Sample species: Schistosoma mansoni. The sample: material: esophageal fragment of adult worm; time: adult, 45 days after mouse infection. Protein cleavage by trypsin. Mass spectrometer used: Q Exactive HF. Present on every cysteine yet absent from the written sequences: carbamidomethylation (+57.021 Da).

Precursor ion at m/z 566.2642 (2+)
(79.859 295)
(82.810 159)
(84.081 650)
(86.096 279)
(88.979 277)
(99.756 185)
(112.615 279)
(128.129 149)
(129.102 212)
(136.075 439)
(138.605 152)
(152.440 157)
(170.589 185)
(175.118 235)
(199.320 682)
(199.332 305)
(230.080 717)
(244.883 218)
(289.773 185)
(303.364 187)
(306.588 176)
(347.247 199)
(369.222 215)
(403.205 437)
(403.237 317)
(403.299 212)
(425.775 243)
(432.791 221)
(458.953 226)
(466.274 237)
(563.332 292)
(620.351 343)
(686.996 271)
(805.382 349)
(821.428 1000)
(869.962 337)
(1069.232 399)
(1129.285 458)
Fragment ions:
- y8, 821.428
- imm(Y), 136.075
- y6, 620.351
- y5, 563.332
- y4, 466.274
- y1, 175.118
- y3, 369.222
Peptide call: YM[+15.9949]NSGPPPPR - 0.99
PTMs: oxidation on M2; Formula: C49H74N14O15S; Monoisotopic mass: 1130.5179 Da; Mass error: -3.6 ppm; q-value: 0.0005; From protein: Putative rna binding motif protein 4,lark (G4V7B4); Organism: Schistosoma mansoni; Neutral mass: 1130.514 Da; Residues whose order the peaks leave open: Y1-M2, N3-S4